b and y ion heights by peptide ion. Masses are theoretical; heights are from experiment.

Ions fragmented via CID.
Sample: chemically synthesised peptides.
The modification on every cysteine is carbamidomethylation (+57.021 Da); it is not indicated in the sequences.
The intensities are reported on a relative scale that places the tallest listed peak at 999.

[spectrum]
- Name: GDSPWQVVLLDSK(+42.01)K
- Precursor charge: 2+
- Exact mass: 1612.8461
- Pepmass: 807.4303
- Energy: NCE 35
m/z	I	label
1467.748	60	b13
1354.773	20	y11
1297.642	30	b12
1257.720	40	y10
1210.610	170	b11
1095.583	490	b10
1071.641	190	y9
982.499	280	b9
943.582	320	y8
869.415	340	b8
844.514	719	y7
770.347	350	b7
745.445	689	y6
734.378	20	b13^2+
721.406	539	y12^2+
677.890	999	y11^2+
671.278	110	b6
632.361	450	y5
629.364	30	y10^2+
543.220	50	b5
519.277	759	y4
404.250	260	y3
357.140	10	b4
317.218	40	y2

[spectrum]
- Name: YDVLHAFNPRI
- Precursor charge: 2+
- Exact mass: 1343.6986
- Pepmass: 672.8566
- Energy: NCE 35
m/z	I	label
1066.616	20	y9
967.547	170	y8
960.457	180	b8
854.463	889	y7
846.414	150	b7
717.404	999	y6
699.346	270	b6
646.367	599	y5
628.309	360	b5
607.309	170	b10^2+
591.325	90	y10^2+
533.811	340	y9^2+
529.259	20	b9^2+
499.299	240	y4
491.250	40	b4
484.277	200	y8^2+
427.735	579	y7^2+
385.256	190	y3
378.166	220	b3
350.177	70	b6^2+
288.203	10	y2
279.098	120	b2

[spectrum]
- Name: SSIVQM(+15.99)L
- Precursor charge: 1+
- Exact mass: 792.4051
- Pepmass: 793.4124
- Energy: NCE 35
m/z	I	label
706.380	20	y6
662.318	999	b6
619.348	400	y5
515.282	519	b5
506.264	719	y4
407.196	799	y3
387.224	260	b4
288.155	110	b3
279.137	200	y2

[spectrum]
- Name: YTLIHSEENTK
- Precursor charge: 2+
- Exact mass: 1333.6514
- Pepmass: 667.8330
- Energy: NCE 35
m/z	I	label
1188.553	60	b10
1087.505	50	b9
1070.548	120	y9
973.463	80	b8
957.464	240	y8
844.420	999	b7
715.377	40	b6
707.321	460	y6
628.345	240	b5
620.289	80	y5
586.301	110	y10^2+
535.777	290	y9^2+
491.286	140	b4
479.235	100	y8^2+
422.693	150	y7^2+
378.202	70	b3
362.203	50	y3
314.676	20	b5^2+
265.118	40	b2
248.160	20	y2

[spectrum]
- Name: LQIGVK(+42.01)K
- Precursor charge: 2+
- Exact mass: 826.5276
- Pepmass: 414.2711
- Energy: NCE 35
m/z	I	label
714.451	20	y6
681.429	30	b6
586.392	999	y5
511.324	10	b5
473.308	360	y4
357.729	30	y6^2+
355.234	140	b3
317.218	30	y2
242.150	539	b2
147.113	10	y1

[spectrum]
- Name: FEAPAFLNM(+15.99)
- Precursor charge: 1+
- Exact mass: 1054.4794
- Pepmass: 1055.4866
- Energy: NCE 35
m/z	I	label
890.441	190	b8
779.376	450	y7
776.398	460	b7
708.339	999	y6
663.314	150	b6
611.286	40	y5
540.249	130	y4
516.245	20	b5
393.180	30	y3
348.155	10	b3

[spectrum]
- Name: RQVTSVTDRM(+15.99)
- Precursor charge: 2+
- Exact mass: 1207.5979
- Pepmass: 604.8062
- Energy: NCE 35
m/z	I	label
1052.504	111	y9
887.458	999	b8
671.383	111	b6
522.283	333	b9^2+
322.154	333	y2

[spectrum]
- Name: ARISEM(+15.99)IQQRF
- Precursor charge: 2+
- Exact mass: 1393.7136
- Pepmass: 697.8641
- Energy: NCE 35
m/z	I	label
1167.583	333	y9
1054.499	166	y8
945.482	333	b8
838.424	500	y6
817.424	333	b7
615.325	500	b10^2+
578.305	333	y4
557.304	999	b5
450.246	166	y3

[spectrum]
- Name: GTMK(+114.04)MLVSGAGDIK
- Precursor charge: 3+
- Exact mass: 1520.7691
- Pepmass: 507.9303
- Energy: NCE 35
m/z	I	label
875.448	170	b7
776.379	200	b6
746.404	190	y8
732.881	20	y13^2+
688.339	50	b13^2+
682.357	400	y12^2+
663.295	50	b5
647.336	999	y7
631.797	130	b12^2+
616.837	150	y11^2+
574.284	70	b11^2+
560.304	649	y6
545.773	130	b10^2+
532.255	110	b4
503.282	20	y5
495.768	559	y10^2+
481.744	599	b8^2+
438.228	659	b7^2+
432.245	290	y4
430.248	110	y9^2+
388.693	160	b6^2+
375.224	110	y3
373.706	390	y8^2+
332.151	10	b5^2+
324.172	410	y7^2+
290.117	10	b3
280.656	10	y6^2+
260.197	200	y2
216.626	20	y4^2+
159.076	20	b2
147.113	10	y1

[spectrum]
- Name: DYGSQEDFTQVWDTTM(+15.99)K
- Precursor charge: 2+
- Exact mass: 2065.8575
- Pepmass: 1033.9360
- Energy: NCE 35
m/z	I	label
1920.759	67	b16
1571.629	133	b13
1516.662	266	y12
1456.602	400	b12
1387.620	333	y11
1272.593	333	y10
1270.522	666	b11
1171.454	266	b10
1125.525	666	y9
1043.395	133	b9
1024.477	999	y8
976.423	133	y16^2+
942.348	333	b8
896.418	733	y7
894.891	333	y15^2+
866.380	133	y14^2+
822.864	67	y13^2+
797.350	932	y6
795.279	200	b7
680.252	67	b6
611.271	400	y5
496.244	133	y4
395.196	67	y3